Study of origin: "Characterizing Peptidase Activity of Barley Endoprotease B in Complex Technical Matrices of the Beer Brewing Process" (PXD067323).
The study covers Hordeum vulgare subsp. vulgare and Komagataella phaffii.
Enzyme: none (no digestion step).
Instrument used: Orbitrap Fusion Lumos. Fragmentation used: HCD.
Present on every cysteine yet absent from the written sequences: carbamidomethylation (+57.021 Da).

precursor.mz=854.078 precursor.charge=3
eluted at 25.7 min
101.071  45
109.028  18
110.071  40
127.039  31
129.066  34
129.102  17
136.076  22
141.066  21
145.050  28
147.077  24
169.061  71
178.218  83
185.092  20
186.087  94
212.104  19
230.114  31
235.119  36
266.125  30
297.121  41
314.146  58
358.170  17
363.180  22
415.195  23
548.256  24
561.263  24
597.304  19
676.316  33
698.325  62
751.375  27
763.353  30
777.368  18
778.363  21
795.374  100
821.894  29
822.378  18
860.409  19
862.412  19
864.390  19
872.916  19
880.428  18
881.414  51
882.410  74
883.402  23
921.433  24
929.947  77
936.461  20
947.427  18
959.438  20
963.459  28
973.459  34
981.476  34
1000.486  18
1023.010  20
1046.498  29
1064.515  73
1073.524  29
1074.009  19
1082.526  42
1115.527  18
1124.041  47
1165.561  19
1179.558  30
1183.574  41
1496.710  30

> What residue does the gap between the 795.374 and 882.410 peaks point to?
Taking the difference yields 87.036, in agreement with serine (S), residue mass 87.032.

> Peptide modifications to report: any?
Nope.

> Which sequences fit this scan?
1. GQQTTVSPHQGQQTTVSPHQGQQT (0.99)

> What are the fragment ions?
101.071 Q immonium; 110.071 H immonium; 169.061 b_2-NH3+; 185.092 internal SP; 186.087 b_2+; 230.114 y_2-H2O+; 235.119 internal PH; 266.125 internal HQ; 297.121 b_3-NH3+; 314.146 b_3+; 358.170 y_3-H2O+; 363.180 internal PHQ; 415.195 b_4+; 548.256 internal PHQGQ; 561.263 y_5+; 597.304 b_6-H2O+; 676.316 internal PHQGQQ; 698.325 y_6+; 777.368 y_7-H2O+; 795.374 y_7+; 864.390 y_8-H2O+; 872.916 y_16-NH3++; 881.414 y_16++; 882.410 y_8+; 921.433 y_17-NH3++; 929.947 y_17++; 936.461 b_9+; 963.459 y_9-H2O+; 973.459 y_18++; 981.476 y_9+; 1000.486 b_19++; 1023.010 y_19++; 1046.498 b_10-H2O+; 1064.515 b_10+; 1073.524 y_20++; 1082.526 y_10+; 1115.527 y_21-NH3++; 1124.041 y_21++; 1165.561 y_11-H2O+; 1179.558 y_22-NH3++; 1183.574 y_11+; 1496.710 y_14+

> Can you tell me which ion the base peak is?
Peak m/z 795.374 -> y_7+: the last 7 residues (PHQGQQT), charge 1+.

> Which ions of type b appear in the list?
b2, b3, b4, b9, b10 and b19.

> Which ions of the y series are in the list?
y5, y6, y7, y8, y9, y10, y11, y14, y16, y17, y18, y19, y20 and y21.

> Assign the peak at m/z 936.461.
m/z 936.461 is due to b_9+, that is, the first 9 residues (GQQTTVSPH), charge 1+.